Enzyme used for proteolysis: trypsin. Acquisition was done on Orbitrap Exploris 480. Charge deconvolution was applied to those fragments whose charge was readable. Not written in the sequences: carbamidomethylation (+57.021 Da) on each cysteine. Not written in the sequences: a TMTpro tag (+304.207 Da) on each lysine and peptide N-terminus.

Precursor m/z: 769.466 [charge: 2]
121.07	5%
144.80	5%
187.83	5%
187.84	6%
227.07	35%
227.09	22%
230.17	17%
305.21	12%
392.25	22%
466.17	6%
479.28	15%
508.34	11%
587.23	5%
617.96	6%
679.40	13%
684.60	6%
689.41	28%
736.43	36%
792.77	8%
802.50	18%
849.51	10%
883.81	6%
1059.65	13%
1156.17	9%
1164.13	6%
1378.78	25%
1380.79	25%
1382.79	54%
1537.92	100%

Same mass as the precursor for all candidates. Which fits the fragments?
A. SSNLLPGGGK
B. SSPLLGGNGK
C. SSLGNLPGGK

SSPLLGGNGK (B).

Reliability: 99%
Labelled peaks: tag ion 305.21, b1 392.25, b2 479.28, y2 508.34, y4 679.40, b4 689.41, y5 736.43, b5 802.50, y6 849.51, y8 1059.65, prec 1537.92